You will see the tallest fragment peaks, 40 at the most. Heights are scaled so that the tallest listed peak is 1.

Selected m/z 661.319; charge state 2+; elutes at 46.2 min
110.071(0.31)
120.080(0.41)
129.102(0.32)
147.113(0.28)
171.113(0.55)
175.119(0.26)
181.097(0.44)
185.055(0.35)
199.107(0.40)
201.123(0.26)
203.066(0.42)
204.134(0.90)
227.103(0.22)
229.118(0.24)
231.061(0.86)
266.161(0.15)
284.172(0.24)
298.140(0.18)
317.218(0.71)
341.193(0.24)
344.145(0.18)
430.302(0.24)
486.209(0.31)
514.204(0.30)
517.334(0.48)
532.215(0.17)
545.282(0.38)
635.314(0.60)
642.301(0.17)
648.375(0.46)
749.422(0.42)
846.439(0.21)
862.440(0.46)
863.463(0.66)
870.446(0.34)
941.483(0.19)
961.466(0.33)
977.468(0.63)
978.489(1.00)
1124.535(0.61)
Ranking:
* DDLDNTMSLLGK (firm, 99%)
Theoretical neutral mass: 1320.6231 Da; Observed mass: 1320.623 Da; Residues whose order the peaks leave open: none
Labelled peaks:
110.071(0.31) [unknown]
120.080(0.41) [unknown]
129.102(0.32) [y1-18]
147.113(0.28) [y1]
171.113(0.55) [LG internal]
175.119(0.26) [unknown]
181.097(0.44) [unknown]
185.055(0.35) [unknown]
199.107(0.40) [unknown]
201.123(0.26) [SL internal]
203.066(0.42) [a2]
204.134(0.90) [y2]
227.103(0.22) [unknown]
229.118(0.24) [DL internal]
231.061(0.86) [b2]
266.161(0.15) [unknown]
284.172(0.24) [unknown]
298.140(0.18) [unknown]
317.218(0.71) [y3]
341.193(0.24) [unknown]
344.145(0.18) [b3]
430.302(0.24) [y4]
486.209(0.31) [unknown]
514.204(0.30) [unknown]
517.334(0.48) [y5]
532.215(0.17) [unknown]
545.282(0.38) [unknown]
635.314(0.60) [unknown]
642.301(0.17) [unknown]
648.375(0.46) [y6]
749.422(0.42) [y7]
846.439(0.21) [y8-17]
862.440(0.46) [unknown]
863.463(0.66) [y8]
870.446(0.34) [unknown]
941.483(0.19) [unknown]
961.466(0.33) [y9-17]
977.468(0.63) [unknown]
978.489(1.00) [y9]
1124.535(0.61) [unknown]

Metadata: Sample: Prevotella intermedia ATCC 25611 = DSM 20706. Recorded for this sample: strain: ATCC 25611; medium: brain-heart infusion and tryptic soy broth with hemin, vitamin K and cysteine; time: 24 h growth. The proteins were cleaved with trypsin. Spectrometer: Orbitrap Fusion Lumos.